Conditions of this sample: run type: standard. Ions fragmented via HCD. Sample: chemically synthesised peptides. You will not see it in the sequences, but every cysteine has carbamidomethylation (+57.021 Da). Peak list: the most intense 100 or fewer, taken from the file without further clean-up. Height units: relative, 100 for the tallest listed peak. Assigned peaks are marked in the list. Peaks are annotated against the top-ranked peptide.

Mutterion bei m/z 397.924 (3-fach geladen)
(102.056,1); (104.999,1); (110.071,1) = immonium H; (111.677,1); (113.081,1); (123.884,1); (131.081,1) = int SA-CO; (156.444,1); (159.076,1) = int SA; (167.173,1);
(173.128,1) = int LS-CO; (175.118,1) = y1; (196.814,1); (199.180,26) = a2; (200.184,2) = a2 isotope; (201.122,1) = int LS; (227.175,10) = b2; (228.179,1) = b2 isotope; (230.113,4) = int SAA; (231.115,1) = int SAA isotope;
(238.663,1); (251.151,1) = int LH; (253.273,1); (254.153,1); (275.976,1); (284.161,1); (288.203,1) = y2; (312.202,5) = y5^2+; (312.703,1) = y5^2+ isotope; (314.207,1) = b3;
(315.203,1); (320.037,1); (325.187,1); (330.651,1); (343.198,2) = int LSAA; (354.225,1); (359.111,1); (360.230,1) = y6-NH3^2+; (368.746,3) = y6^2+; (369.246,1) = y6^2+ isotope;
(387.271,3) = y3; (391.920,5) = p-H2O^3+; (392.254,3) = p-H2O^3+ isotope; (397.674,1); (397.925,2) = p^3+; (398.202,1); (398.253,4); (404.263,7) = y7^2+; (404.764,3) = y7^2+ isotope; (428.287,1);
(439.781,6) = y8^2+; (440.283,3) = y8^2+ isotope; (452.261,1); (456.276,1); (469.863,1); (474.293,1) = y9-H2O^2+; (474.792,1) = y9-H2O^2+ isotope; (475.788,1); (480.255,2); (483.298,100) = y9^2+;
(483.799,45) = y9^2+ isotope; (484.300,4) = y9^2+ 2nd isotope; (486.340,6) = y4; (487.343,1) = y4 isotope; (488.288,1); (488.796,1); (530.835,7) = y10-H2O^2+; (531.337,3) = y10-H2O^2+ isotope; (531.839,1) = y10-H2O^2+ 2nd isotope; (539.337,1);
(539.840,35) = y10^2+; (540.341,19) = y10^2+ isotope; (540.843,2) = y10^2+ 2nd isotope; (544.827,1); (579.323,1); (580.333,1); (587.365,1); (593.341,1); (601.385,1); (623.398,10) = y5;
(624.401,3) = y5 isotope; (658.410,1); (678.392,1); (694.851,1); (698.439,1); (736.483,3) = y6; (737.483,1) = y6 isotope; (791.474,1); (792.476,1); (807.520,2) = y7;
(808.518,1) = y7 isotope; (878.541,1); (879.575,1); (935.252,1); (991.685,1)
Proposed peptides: {"ILSAALHVVLR": "very strong"}
PTMs: none
Molecular formula: C55H98N16O13
Theoretical neutral mass: 1190.7499 Da
Share of listed intensity explained: 93%
Bond coverage: 10 of 10
Order taken from the database: none